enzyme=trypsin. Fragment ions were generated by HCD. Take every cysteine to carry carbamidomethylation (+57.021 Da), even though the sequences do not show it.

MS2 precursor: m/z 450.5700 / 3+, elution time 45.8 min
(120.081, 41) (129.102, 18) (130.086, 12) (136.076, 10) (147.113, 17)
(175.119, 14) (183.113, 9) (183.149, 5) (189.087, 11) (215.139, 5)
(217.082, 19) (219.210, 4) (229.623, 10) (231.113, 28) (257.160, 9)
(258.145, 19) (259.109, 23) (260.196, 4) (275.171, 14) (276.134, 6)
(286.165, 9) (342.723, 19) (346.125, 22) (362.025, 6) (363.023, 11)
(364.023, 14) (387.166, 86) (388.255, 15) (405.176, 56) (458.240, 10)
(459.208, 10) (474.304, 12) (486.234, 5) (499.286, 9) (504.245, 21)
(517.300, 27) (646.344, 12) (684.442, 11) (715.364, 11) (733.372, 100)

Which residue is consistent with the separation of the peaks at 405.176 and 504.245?
A gap of 99.069 fits valine (V), residue mass 99.068.

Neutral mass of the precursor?
The value is 1348.688 Da, the product of (m/z − 1.00728) and 3.

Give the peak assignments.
{"y1 +K": 147.113, "y2 +Q": 275.171, "y3 +L": 388.255, "y4 +Q[Deamidated]": 517.300, "y5 +E": 646.344, "y6 +S": 733.372, "b3 +EFQ": 405.176, "b4 +V": 504.245, "y1-H2O": 129.102, "y1-NH3": 130.086, "y2-H2O": 257.160, "y2-NH3": 258.145, "y4-H2O": 499.286, "y6-H2O": 715.364, "b2-H2O": 259.109, "b3-H2O": 387.166, "b4-H2O": 486.234, "internal-SE-CO": 189.087, "internal-SE": 217.082, "internal-FQ": 276.134, "internal-SEQ[Deamidated]": 346.125, "internal-ISEQ[Deamidated]": 459.208, "imm. F": 120.081}

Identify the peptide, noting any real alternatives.
EFQVISEQ[Deamidated]LQK (prob. 99%)